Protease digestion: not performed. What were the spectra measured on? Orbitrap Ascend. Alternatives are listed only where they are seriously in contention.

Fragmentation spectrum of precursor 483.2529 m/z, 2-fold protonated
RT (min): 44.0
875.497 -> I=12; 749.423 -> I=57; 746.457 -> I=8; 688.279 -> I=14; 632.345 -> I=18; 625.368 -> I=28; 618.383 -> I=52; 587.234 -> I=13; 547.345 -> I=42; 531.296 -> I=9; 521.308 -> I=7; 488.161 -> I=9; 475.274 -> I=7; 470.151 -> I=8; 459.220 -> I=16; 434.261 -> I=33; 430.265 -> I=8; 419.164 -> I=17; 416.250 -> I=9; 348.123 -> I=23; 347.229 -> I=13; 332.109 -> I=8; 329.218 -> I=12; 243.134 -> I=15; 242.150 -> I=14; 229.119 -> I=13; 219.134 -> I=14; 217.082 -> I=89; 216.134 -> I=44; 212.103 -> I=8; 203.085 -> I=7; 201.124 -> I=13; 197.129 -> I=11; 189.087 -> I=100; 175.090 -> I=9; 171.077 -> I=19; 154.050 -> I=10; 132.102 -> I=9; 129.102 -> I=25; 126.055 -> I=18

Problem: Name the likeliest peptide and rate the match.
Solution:
- SEMAISKTV	99%

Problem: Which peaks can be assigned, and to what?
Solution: 175.090 MA-CO internal, 189.087 a2, 201.124 y2-H2O, 203.085 MA internal, 216.134 SK internal, 217.082 b2, 219.134 y2, 329.218 y3-H2O, 347.229 y3, 348.123 b3, 416.250 y4-H2O, 419.164 b4, 430.265 ISKT internal, 434.261 y4, 547.345 y5, 618.383 y6, 749.423 y7

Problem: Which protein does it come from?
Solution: Dual specificity protein phosphatase 6 (DUSP6, Q16828), residues 12 to 20.

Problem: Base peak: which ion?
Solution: m/z 189.087, ion a2, the first 2 residues (SE), charge 1+, minus CO.

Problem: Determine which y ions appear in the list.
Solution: y2, y3, y4, y5, y6 and y7.